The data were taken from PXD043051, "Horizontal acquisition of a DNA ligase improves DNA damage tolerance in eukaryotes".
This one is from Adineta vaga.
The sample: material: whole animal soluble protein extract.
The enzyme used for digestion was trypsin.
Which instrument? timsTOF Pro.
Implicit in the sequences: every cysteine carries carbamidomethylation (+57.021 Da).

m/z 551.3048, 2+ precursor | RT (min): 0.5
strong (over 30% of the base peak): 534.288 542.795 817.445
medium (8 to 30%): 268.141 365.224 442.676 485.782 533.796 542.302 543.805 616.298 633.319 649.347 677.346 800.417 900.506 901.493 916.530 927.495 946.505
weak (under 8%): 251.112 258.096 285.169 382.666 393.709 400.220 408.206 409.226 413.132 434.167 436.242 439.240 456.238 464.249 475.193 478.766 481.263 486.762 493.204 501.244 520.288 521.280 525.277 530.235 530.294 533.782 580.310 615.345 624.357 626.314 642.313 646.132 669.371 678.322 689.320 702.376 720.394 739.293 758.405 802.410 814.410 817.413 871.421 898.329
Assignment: QRPGTHHLR (confidence 98%)
Molecular formula: C46H76N20O12
Calculated monoisotopic mass: 1100.5952 Da
Precursor error: -0.1 ppm
Marked peaks:
m/z 268.141: b2-NH3
m/z 285.169: b2
m/z 400.220: y7-H2O^2+
m/z 409.226: y7^2+
m/z 439.240: b4
m/z 464.249: b8^2+
m/z 478.766: y8-NH3^2+
m/z 542.302: precursor-H2O^2+
m/z 542.795: precursor-NH3^2+
m/z 677.346: b6
m/z 702.376: y6-H2O
m/z 720.394: y6
m/z 800.417: y7-NH3
m/z 814.410: b7
m/z 817.445: y7
m/z 927.495: b8